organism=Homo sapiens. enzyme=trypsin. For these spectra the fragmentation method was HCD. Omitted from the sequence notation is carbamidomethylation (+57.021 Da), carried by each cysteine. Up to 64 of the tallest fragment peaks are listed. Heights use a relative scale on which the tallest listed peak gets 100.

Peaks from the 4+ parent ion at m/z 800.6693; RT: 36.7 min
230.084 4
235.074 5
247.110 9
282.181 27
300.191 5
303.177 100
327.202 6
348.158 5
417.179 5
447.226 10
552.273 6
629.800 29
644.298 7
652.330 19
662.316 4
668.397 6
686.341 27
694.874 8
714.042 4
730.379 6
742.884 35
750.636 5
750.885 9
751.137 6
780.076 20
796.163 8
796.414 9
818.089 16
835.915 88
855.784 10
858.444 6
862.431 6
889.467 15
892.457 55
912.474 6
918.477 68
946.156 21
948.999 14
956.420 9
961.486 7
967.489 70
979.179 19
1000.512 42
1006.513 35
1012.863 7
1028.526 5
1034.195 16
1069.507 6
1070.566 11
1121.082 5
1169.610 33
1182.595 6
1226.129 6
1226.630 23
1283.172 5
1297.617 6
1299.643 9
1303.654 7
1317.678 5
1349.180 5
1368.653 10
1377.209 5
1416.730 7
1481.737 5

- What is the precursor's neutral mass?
  Applying (m/z − 1.00728) × 4 yields 3198.648 Da.

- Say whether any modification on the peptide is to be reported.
  Reportable modification: yes; oxidation on M4.

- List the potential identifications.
  VTVM[+15.9949]STINPTKDLLADLIGCQRLPEDQR
Confidence: almost certain, 99%

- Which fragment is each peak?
  y2 303.177 | y14++ 835.915 | y25+++ 967.489 | y24+++ 918.477 | y15++ 892.457 | y26+++ 1000.512 | y12++ 742.884 | y17++ 1006.513 | y20++ 1169.610 | y10++ 629.800 | b3-H2O 282.181 | y11++ 686.341 | y21++ 1226.630 | y20+++ 780.076 | b12++ 652.330 | y27+++ 1034.195 | y21+++ 818.089 | y23+++ 889.467 | y16++ 948.999 | y18++ 1070.566 | b4 447.226 | y22+++ 855.784 | y26++++ isotope 750.885 | parent-NH3++++ 796.414 | internal VM[+15.9949] 247.110 | parent-H2O++++ 796.163 | y5 644.298 | b13 1416.730 | b12 1303.654 | b16++ 858.444 | internal PTKDLL 668.397 | b8 862.431 | y26++++ 2nd isotope 751.137 | b7-H2O 730.379 | internal PTK 327.202 | internal TVM[+15.9949] 348.158 | y26++++ 750.636 | internal M[+15.9949]S 235.074 | y19++ 1121.082 | b3 300.191 | y22++ 1283.172 | y24++ 1377.209 | y18+++ 714.042